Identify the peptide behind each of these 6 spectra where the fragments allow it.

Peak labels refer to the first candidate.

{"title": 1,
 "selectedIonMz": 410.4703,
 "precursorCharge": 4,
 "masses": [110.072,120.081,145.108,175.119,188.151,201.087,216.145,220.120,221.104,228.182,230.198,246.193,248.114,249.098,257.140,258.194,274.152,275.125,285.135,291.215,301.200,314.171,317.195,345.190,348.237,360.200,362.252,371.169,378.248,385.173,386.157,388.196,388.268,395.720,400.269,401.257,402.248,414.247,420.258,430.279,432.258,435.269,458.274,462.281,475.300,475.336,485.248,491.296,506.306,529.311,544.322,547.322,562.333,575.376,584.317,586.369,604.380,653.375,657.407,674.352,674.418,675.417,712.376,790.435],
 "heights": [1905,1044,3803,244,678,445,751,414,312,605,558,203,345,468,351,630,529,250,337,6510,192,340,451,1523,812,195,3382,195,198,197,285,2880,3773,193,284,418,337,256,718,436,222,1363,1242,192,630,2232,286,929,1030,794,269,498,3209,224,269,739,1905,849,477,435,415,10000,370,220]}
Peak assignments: 291.22 is y1, 145.11 is intact tag, 388.20 is b2, 110.07 is imm H, 435.27 is y3, 120.08 is imm F, 506.31 is y4, 653.38 is y5, 348.24 is y2, 274.15 is b1, 674.35 is y11-18^2, 712.38 is b5, 485.25 is b3, 584.32 is b4, 790.44 is y6, 371.17 is b2-17, 360.20 is a2, 395.72 is y6^2
Interpretation: [iTRAQ4plex]-ENPVQHHFASGK[iTRAQ4plex] (99%)
Calculated mass: 1637.8518 Da

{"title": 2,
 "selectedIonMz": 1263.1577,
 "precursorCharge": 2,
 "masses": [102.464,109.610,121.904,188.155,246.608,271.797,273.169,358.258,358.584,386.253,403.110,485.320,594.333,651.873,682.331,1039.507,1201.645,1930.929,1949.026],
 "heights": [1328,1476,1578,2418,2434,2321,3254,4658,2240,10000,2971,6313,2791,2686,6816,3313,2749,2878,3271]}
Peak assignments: 386.25 is b3, 682.33 is y5, 485.32 is b4, 358.26 is a3, 273.17 is b2
Interpretation: [iTRAQ4plex]-GAIVPAQEVPPPTVPMDYSWAR (60%)

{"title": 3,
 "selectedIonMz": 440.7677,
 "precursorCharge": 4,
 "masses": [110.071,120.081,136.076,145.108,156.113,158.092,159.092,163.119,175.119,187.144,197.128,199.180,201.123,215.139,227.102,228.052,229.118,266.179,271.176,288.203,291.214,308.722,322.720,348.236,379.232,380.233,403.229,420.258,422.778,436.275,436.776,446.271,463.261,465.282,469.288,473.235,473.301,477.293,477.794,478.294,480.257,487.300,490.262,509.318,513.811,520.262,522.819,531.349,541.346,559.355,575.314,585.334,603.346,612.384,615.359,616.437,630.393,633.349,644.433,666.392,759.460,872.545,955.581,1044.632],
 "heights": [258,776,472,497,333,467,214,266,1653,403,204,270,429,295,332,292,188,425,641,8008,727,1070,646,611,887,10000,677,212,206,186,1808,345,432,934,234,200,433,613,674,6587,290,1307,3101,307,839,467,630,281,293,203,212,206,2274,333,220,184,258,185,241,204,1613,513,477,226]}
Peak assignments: 380.23 is b4^2, 288.20 is y2, 478.29 is b6-18^2, 490.26 is y4, 603.35 is y5, 436.78 is b5^2, 175.12 is y1, 759.46 is b4, 487.30 is b6^2, 513.81 is b7-18^2, 403.23 is y3, 322.72 is b3^2, 271.18 is y2-17, 522.82 is b7^2, 872.55 is b5, 145.11 is intact tag, 955.58 is b6-18, 158.09 is y1-17, 201.12 is internal IS, 266.18 is b2^2, 187.14 is internal LT-28, 215.14 is internal LT, 531.35 is b2, 644.43 is b3, 1044.63 is b7, 615.36 is y11^2, 585.33 is y5-18, 197.13 is internal LT-18, 473.24 is y4-17, 229.12 is internal ID, 616.44 is a3
Interpretation: [iTRAQ4plex]-K[iTRAQ4plex]NIDLTAIISDLR (99%)
Calculated mass: 1759.0447 Da

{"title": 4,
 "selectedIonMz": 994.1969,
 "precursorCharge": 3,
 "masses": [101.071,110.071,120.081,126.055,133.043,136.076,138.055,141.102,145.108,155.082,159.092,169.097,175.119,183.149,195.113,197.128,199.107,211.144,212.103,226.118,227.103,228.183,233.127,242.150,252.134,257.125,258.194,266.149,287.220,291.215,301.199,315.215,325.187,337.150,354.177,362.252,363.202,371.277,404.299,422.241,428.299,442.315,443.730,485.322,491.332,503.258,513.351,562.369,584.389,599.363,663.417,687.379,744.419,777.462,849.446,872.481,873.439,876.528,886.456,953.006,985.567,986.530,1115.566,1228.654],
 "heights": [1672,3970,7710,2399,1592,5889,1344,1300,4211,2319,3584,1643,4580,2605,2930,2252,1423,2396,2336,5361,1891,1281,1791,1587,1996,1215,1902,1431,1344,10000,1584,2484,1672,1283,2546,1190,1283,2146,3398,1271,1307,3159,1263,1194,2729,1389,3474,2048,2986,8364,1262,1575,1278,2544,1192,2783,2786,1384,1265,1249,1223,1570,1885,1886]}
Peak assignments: 175.12 is y1, 145.11 is intact tag, 513.35 is b4, 442.32 is b3, 584.39 is b5, 873.44 is y8, 872.48 is b7, 371.28 is b2, 252.13 is y4^2, 258.19 is b1, 1228.65 is y11, 1115.57 is y10, 101.07 is imm Q, 133.04 is imm C(cam), 687.38 is y6, 986.53 is y9, 503.26 is y4, 744.42 is b6, 985.57 is b8
Interpretation: [iTRAQ4plex]-LLAAAC[Carbamidomethyl]QLQLNGNLQLELGEALAQER (90%)
Calculated mass: 2979.5933 Da

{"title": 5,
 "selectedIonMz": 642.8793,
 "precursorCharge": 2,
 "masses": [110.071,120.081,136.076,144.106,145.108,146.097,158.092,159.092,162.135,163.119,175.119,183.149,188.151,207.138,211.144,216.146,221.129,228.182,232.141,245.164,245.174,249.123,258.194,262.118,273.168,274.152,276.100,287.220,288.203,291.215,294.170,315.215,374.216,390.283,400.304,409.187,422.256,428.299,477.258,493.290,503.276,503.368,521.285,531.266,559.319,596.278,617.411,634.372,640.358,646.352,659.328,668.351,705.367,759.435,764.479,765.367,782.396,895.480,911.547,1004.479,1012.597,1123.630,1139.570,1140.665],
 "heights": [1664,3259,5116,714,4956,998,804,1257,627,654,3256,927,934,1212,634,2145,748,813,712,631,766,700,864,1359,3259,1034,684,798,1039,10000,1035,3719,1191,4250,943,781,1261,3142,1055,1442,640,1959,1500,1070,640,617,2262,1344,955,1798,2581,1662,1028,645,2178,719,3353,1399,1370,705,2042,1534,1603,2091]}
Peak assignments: 291.22 is y1, 145.11 is intact tag, 390.28 is y2, 782.40 is b5, 120.08 is imm F, 273.17 is b1, 617.41 is y4, 764.48 is y5, 1012.60 is y7, 503.37 is y3, 668.35 is b4, 521.29 is b3, 493.29 is a3, 895.48 is b6, 911.55 is y6, 262.12 is internal FN, 634.37 is precursor-17^2, 374.22 is b2, 640.36 is a4, 409.19 is internal FFN, 245.17 is a1, 221.13 is internal TF-28, 765.37 is b5-17, 249.12 is internal TF, 503.28 is b3-18
Interpretation: [iTRAQ4plex]-QTFFNLVK[iTRAQ4plex] (99%)
Calculated mass: 1283.7481 Da

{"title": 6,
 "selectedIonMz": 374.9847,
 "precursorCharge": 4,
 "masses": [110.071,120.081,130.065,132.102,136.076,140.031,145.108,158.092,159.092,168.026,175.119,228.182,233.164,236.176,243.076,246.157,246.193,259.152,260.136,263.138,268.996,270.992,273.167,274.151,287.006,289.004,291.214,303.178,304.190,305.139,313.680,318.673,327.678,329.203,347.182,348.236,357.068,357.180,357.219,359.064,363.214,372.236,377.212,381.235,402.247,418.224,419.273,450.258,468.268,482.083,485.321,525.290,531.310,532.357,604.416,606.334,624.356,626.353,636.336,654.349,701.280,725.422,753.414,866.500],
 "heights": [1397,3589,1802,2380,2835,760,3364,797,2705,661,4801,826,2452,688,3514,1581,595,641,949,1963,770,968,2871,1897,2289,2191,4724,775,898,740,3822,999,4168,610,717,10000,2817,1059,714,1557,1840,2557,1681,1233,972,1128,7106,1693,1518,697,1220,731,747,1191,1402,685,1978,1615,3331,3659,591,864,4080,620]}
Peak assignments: 348.24 is y2, 419.27 is y3, 291.21 is y1, 327.68 is b4^2, 753.41 is b5, 654.35 is b4, 145.11 is intact tag, 636.34 is b4-18, 159.09 is imm W, 450.26 is b3-18, 377.21 is b5^2, 626.35 is a4, 468.27 is b3, 110.07 is imm H, 381.24 is b2, 532.36 is y4, 318.67 is b4-18^2, 402.25 is y3-17, 725.42 is a5, 866.50 is b6
Interpretation: [iTRAQ4plex]-VHSWVLVLAGK[iTRAQ4plex] (99%)
Calculated mass: 1495.9119 Da

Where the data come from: Taxonomy: Mus musculus. Proteins were subjected to digestion with trypsin. The instrument used was Q Exactive.